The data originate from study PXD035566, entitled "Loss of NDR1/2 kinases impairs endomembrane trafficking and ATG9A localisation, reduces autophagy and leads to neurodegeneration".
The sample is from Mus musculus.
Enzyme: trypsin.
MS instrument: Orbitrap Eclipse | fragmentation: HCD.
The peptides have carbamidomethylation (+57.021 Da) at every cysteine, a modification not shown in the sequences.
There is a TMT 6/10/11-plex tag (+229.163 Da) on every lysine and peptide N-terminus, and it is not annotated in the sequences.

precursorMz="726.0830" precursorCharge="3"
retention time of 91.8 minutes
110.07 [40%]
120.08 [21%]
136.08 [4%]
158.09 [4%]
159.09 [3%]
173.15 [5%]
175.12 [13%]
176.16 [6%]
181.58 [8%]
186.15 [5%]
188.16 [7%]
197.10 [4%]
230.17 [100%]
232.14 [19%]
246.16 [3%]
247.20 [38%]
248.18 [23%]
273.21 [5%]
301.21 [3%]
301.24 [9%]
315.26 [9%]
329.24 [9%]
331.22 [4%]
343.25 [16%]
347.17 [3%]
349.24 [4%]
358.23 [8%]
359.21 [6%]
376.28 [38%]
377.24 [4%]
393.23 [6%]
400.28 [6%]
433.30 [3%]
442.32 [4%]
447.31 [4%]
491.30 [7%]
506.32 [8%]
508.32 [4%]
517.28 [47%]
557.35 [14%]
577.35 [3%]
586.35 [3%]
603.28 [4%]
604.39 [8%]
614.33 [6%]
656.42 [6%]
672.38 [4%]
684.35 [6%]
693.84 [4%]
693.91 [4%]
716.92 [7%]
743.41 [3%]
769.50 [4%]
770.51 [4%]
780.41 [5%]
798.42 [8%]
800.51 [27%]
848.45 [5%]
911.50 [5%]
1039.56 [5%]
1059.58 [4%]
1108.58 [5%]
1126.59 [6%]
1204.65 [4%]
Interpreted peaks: {"110.07": "imm. H", "230.17": "cleaved tag", "273.21": "a1", "301.21": "b1", "376.28": "y1", "491.30": "y2", "517.28": "b3", "604.39": "y3", "614.33": "b4", "780.41": "b6-H2O", "798.42": "b6", "800.51": "y5", "911.50": "b7", "1039.56": "b8", "1108.58": "b9-H2O", "1126.59": "b9"}
Matches:
- ATDPPSLQSHIPVLDK, probability 99%
Modifications: only the fixed ones
Monoisotopic mass: 2175.2305 Da
Precursor mass error: -1.5 ppm
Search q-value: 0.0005
From protein: Dystonin (Dst, Q91ZU6)
Position in protein: 6923-6938
Precursor neutral mass: 2175.227 Da